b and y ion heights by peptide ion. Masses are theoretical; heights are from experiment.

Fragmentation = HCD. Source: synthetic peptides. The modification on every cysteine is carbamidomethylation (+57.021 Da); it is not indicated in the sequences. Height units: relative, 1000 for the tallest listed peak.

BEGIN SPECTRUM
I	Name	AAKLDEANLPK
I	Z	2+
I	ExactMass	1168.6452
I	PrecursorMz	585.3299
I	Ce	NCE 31
Peak,peak_mz,norm. int.,Ion
1,143.081,70,b2
2,147.113,130,y1
3,244.166,1000,y2
4,271.176,130,b3
5,357.250,90,y3
6,384.261,350,b4
7,407.209,20,b8++
8,463.751,10,b9++
9,471.293,50,y4
10,499.287,90,b5
11,514.293,910,y9++
12,542.330,110,y5
13,549.811,260,y10++
14,628.330,70,b6
15,671.372,200,y6
16,699.367,50,b7
17,786.399,680,y7
18,813.410,110,b8
19,899.483,740,y8
20,926.494,160,b9
21,1027.578,110,y9
END SPECTRUM

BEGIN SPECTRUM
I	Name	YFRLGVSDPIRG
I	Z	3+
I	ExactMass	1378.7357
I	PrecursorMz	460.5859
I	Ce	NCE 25
Peak,peak_mz,norm. int.,Ion
1,221.642,400,y4++
2,232.140,10,y2
3,279.156,50,y5++
4,311.139,30,b2
5,319.176,30,b5++
6,322.672,30,y6++
7,345.224,60,y3
8,368.711,40,b6++
9,412.227,50,b7++
10,442.277,1000,y4
11,467.240,50,b3
12,469.740,100,b8++
13,535.309,200,y10++
14,557.304,200,y5
15,580.324,30,b4
16,608.844,380,y11++
17,637.346,250,b5
18,644.336,380,y6
19,736.414,280,b6
20,800.426,10,y8
21,823.446,50,b7
22,938.473,100,b8
END SPECTRUM

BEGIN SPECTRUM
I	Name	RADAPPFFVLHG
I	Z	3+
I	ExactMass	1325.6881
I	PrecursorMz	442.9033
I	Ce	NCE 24
Peak,peak_mz,norm. int.,Ion
1,213.098,260,y2
2,256.135,420,b5++
3,286.663,100,y5++
4,304.661,150,b6++
5,326.182,160,y3
6,343.172,90,b3
7,408.724,120,y7++
8,414.210,1000,b4
9,425.251,170,y4
10,457.250,80,y8++
11,511.262,170,b5
12,572.319,510,y5
13,719.388,220,y6
14,755.383,100,b7
15,816.440,220,y7
END SPECTRUM

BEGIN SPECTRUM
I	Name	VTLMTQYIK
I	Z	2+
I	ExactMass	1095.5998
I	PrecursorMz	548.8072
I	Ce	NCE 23
Peak,peak_mz,norm. int.,Ion
1,147.113,80,y1
2,201.123,470,b2
3,260.197,30,y2
4,314.207,60,b3
5,423.260,40,y3
6,445.248,30,b4
7,448.749,170,y7++
8,499.273,100,y8++
9,551.319,60,y4
10,652.366,380,y5
11,783.407,570,y6
12,837.417,20,b7
13,896.491,1000,y7
14,950.502,20,b8
15,997.539,290,y8
END SPECTRUM

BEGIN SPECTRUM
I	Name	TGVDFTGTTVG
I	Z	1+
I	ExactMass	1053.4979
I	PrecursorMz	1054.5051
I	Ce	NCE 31
Peak,peak_mz,norm. int.,Ion
1,159.076,190,b2
2,175.108,60,y2
3,258.145,290,b3
4,276.155,80,y3
5,373.172,1000,b4
6,377.203,50,y4
7,520.240,660,b5
8,535.272,140,y6
9,621.288,480,b6
10,678.309,320,b7
11,682.341,50,y7
12,779.357,250,b8
13,880.405,130,b9
14,979.473,60,b10
END SPECTRUM

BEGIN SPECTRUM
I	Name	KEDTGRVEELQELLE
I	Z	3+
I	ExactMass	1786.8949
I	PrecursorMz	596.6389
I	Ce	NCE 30
Peak,peak_mz,norm. int.,Ion
1,148.060,540,y1
2,261.145,340,y2
3,373.172,30,b3
4,522.751,50,b9++
5,579.293,150,b10++
6,629.338,20,y10++
7,643.323,250,b11++
8,707.844,1000,b12++
9,764.386,670,b13++
10,820.928,120,b14++
11,1157.580,20,b10
END SPECTRUM

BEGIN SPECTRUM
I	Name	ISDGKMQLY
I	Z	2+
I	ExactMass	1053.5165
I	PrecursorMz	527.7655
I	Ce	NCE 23
Peak,peak_mz,norm. int.,Ion
1,182.081,410,y1
2,201.123,460,b2
3,295.165,160,y2
4,316.150,40,b3
5,380.687,90,b7++
6,423.224,180,y3
7,437.229,260,b8++
8,471.223,30,y8++
9,501.267,30,b5
10,554.264,20,y4
11,632.307,30,b6
12,682.359,10,y5
13,739.381,130,y6
14,760.366,420,b7
15,854.408,860,y7
16,873.450,510,b8
17,941.440,1000,y8
END SPECTRUM

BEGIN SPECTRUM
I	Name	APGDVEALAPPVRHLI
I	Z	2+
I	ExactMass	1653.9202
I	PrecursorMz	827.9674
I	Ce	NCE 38
Peak,peak_mz,norm. int.,Ion
1,169.097,100,b2
2,226.119,60,b3
3,341.146,280,b4
4,440.214,90,b5
5,451.782,20,y8++
6,569.257,110,b6
7,640.294,10,b7
8,753.378,20,b8
9,831.520,40,y7
10,902.557,1000,y8
11,1086.678,200,y10
12,1215.721,190,y11
13,1314.789,70,y12
14,1429.816,10,y13
15,1486.838,50,y14
END SPECTRUM